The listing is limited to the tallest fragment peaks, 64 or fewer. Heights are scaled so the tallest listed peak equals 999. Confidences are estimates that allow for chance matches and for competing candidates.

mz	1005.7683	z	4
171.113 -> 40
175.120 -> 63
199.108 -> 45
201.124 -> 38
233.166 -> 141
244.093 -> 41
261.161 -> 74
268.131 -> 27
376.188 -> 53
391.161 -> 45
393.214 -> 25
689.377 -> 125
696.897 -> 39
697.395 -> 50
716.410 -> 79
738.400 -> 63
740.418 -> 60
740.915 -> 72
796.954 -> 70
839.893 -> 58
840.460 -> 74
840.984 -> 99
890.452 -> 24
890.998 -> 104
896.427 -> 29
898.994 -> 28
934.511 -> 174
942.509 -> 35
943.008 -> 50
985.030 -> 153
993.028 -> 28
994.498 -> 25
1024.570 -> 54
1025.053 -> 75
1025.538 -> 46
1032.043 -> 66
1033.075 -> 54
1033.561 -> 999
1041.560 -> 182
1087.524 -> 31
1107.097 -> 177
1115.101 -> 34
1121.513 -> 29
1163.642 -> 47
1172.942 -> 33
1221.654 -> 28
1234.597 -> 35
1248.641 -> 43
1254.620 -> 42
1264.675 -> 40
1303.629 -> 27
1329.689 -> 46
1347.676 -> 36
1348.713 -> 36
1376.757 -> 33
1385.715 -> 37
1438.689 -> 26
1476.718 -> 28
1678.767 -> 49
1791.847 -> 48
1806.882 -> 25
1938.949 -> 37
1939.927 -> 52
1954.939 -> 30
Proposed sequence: LFDQFFGEHLLESDLFP(+15.99)TSTSLSPFYLRPPSFLR
Probability correct: 45%
Marked peaks: {"175.120": "y1", "716.410": "y6", "696.897": "y11++", "740.418": "y12++", "796.954": "y13++", "840.460": "y14++", "890.998": "y15++", "934.511": "y16++", "985.030": "y17++", "1041.560": "y18++", "1115.101": "y19++", "1172.942": "y30+++", "261.161": "b2", "376.188": "b3", "1121.513": "b9", "1234.597": "b10", "1347.676": "b11", "1476.718": "b12", "1678.767": "b14", "839.893": "b14++", "1791.847": "b15", "896.427": "b15++", "1938.949": "b16", "1329.689": "b11-H2O", "233.166": "a2", "391.161": "internal-FDQ", "697.395": "y11++ isotope", "740.915": "y12++ isotope"}

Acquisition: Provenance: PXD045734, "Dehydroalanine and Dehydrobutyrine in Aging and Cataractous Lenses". Sample source (organism): Homo sapiens. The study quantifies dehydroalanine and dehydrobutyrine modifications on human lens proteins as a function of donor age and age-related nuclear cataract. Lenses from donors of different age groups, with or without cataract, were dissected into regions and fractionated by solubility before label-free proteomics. Recorded for this sample: material: lens fiber cells; extract: urea-insoluble fraction; lens region: inner nucleus. Digestion protease: trypsin. Tandem mass spectra were obtained on Q Exactive by means of HCD fragmentation.